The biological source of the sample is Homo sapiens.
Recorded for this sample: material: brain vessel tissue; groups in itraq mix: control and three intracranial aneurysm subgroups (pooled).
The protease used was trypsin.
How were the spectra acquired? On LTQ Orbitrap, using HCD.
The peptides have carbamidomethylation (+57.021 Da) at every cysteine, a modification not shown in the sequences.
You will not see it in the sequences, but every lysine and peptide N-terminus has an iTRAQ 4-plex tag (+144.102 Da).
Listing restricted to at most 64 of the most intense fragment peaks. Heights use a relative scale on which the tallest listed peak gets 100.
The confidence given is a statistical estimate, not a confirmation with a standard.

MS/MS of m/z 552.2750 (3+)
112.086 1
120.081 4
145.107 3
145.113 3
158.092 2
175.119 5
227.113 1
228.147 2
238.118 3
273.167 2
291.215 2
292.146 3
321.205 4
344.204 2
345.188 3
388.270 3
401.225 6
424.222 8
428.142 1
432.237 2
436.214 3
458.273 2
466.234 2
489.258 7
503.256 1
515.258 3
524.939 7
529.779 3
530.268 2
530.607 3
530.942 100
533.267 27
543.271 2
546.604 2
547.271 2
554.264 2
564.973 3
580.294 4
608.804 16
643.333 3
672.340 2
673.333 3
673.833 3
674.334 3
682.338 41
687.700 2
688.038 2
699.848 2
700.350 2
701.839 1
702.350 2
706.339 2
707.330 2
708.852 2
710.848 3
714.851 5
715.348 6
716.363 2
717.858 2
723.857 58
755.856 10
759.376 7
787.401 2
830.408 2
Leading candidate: M[Oxidation]FGGPGTASRPSSSR
Conf.: 99%
Next best: n/a
Modifications: oxidation on M1 | Elemental formula: C65[13C]3H111N22[15N]O23S | Theoretical neutral mass: 1653.8015 Da | Mass error: +1.0 ppm | Intensity explained: 63% | Backbone bonds with an ion: 10 of 14 | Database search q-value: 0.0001 | Source protein: Vimentin (VIM, P08670) | Location: 14-28 | Protein's organism: Homo sapiens | Precursor neutral mass: 1653.803 Da | Stretches of unproven order: G4-P5, A8-S9
Fragment annotation:
112.086: Imm-R-NH3
120.081: Imm-F
145.107: cleaved tag
158.092: y1-NH3
175.119: y1
292.146: b1
345.188: y6^2
424.222: y8^2
432.237: b3-CH4SO
436.214: y4
466.234: y9-NH3^2
489.258: b4-CH4SO
503.256: y10^2
515.258: y5-H2O
530.942: precursor-CH4SO^3
533.267: y5
543.271: y11-NH3^2
546.604: precursor-NH3^3
580.294: y12^2
608.804: y13^2
643.333: b6-CH4SO
672.340: y6-NH3
673.333: y14-H2O^2
673.833: y14-H2O^2+i
674.334: y14-H2O^2+2i
682.338: y14^2
707.330: b6
759.376: y7-NH3
830.408: y8-NH3